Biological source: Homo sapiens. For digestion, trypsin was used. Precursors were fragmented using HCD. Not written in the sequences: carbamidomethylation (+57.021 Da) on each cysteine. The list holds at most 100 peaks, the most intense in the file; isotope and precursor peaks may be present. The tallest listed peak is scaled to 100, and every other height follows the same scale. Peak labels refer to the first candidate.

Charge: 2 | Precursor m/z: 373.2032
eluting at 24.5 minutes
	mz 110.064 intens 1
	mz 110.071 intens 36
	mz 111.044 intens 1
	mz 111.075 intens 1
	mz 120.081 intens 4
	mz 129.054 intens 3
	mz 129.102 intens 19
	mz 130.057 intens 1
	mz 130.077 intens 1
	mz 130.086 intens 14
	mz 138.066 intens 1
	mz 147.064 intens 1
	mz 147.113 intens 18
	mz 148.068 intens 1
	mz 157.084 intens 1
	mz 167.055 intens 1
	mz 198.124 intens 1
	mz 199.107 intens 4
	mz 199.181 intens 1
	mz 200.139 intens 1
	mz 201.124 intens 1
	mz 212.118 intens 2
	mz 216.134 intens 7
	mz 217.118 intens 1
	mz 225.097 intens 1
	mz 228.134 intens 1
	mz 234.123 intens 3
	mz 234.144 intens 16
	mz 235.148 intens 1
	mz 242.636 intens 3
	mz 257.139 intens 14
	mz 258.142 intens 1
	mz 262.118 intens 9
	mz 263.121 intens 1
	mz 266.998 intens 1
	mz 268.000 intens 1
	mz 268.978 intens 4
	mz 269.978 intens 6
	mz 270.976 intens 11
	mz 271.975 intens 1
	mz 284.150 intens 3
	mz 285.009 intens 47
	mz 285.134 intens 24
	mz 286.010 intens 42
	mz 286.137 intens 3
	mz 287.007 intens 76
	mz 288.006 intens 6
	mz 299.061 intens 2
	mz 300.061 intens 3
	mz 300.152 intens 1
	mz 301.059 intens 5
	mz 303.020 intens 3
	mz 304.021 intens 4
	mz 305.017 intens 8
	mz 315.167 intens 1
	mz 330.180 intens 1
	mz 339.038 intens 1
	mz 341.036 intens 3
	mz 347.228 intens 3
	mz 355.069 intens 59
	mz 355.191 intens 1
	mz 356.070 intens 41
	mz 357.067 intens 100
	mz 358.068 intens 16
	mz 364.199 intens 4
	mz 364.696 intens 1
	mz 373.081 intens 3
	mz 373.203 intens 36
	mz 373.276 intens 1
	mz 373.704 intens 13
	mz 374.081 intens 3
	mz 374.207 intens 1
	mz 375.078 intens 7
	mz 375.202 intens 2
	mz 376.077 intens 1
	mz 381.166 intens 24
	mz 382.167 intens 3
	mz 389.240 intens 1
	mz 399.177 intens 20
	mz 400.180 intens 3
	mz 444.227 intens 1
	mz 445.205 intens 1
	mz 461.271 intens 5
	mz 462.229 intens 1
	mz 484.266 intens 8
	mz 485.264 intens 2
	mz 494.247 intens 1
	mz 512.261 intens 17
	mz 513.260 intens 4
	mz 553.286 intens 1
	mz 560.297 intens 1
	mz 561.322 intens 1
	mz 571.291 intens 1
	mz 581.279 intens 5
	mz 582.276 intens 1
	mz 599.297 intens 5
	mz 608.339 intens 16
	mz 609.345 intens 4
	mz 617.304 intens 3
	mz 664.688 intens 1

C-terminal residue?
That is lysine (K).

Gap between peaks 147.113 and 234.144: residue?
They sit 87.031 apart, and that matches serine (S) (residue mass 87.032).

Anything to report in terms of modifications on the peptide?
Modifications to report: none.

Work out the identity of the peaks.
y1 +K (147.113); y2 +S (234.144); y3 +I (347.228); y4 +N (461.271); y5 +F (608.339); b2 +HF (285.134); b3 +N (399.177); b4 +I (512.261); b5 +S (599.297); b5++ (300.152); y1-H2O (129.102); y1-NH3 (130.086); y2-H2O (216.134); y2-NH3 (217.118); b3-H2O (381.166); b4-H2O (494.247); b5-H2O (581.279); a2 (257.139); a4 (484.266); parent-H2O++ (364.199); parent++ (373.203); internal NIS (315.167); internal FNI (375.202); imm(H) (110.071); imm(F) (120.081); imm(H) isotope (111.075); y2 isotope (235.148); a2 isotope (258.142); b2 isotope (286.137); parent++ isotope (373.704); parent++ 2nd isotope (374.207); b3-H2O isotope (382.167); b3 isotope (400.180); b4 isotope (513.260); y5 isotope (609.345)

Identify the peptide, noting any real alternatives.
HFNISK
Confidence: 0.99